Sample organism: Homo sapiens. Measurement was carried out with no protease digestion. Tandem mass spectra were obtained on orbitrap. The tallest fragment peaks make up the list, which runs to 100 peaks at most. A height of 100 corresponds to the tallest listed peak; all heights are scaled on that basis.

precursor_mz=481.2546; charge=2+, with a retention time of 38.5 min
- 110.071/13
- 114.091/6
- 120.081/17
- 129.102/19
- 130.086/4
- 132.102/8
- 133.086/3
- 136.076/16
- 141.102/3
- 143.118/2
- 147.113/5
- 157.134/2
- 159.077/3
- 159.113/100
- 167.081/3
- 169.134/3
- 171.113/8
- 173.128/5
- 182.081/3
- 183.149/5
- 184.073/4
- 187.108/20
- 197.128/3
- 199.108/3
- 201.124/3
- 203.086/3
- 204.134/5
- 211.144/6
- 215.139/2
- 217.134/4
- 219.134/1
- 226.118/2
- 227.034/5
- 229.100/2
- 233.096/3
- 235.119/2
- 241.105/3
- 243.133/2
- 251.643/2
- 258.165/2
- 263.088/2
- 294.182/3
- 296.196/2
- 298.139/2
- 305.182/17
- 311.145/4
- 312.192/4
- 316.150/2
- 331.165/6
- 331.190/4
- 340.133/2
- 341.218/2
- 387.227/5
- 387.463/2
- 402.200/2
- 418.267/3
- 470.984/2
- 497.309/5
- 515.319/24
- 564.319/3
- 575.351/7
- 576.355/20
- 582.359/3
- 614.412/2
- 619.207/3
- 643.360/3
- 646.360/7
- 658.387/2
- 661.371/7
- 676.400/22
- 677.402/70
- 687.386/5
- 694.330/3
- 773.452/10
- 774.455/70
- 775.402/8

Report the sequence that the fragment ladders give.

A precursor at m/z 481.2546 with charge 2+ means a neutral mass of 960.495 Da.

y ions in order from the C-terminus, measured from water plus a proton (19.018):
y1 147.113: +128.095 = K
y2 204.134: +57.021 = G
y3 305.182: +101.048 = T
y4 418.267: +113.085 = L/I
y5 515.319: +97.052 = P
y6 646.360: +131.041 = M
y7 775.402: +129.042 = E
What is left from the last y ion to MH+: 186.10 = a gap consistent with S + V

For the b series, read from the N-terminus and start from a proton (1.007):
b2 187.108: +186.101 = a gap consistent with S + V
b3 316.150: +129.042 = E

What the steps support is [186.101 Da]EMPLTGK; they leave the rest open. Any L could be I.

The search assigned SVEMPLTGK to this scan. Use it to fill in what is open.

186.101 Da is SV, whose residues add up to 186.100.
Total: 960.495 Da calculated, 960.495 Da from the precursor.

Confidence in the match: high
Annotated peaks: 147.113: y1 +K, 204.134: y2 +G, 305.182: y3 +T, 418.267: y4 +L, 515.319: y5 +P, 258.165: y5^2+, 646.360: y6 +M, 775.402: y7 +E, 187.108: b2 +SV, 316.150: b3 +E, 129.102: y1-18, 130.086: y1-17, 201.124: y4-17^2+, 497.309: y5-18, 298.139: b3-18, 159.113: a2, 294.182: PLT-18 internal, 312.192: PLT internal